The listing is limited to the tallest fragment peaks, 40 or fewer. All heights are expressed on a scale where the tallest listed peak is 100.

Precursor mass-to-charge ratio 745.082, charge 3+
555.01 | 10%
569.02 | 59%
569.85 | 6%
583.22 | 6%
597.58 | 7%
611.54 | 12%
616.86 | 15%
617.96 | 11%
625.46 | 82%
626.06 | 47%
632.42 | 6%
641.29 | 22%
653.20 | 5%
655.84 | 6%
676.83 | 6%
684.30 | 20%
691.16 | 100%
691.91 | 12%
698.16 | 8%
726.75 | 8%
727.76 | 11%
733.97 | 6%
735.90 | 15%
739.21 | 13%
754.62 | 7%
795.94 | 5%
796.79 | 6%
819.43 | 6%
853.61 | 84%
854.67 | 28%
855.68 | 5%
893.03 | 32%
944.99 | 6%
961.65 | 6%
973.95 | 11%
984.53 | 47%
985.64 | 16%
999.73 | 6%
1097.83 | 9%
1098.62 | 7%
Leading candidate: IAGAHFFSPAHIMPLLEIIR, 90%
Chemical formula: C106H165N27O24S; Calculated mass: 2232.2242 Da
Identified fragments: 853.61 = y7+; 984.53 = y8+ +M; 1097.83 = y9+ +I; 641.29 = y16+++; 597.58 = b6+; 999.73 = b10+; 625.46 = b12++ +HI; 691.16 = b13++ +M; 795.94 = b15++ +PL; 973.95 = b18++ +LEI; 569.02 = b11++ or b16+++; 854.67 = y7+ iso1; 985.64 = y8+ iso1

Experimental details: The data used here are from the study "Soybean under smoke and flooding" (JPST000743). The sample: organism: Glycine max. Proteins were proteolysed with trypsin. The experiment used LTQ Orbitrap as its mass spectrometer. Low-resolution MS/MS; allow 0.5 m/z on fragment masses.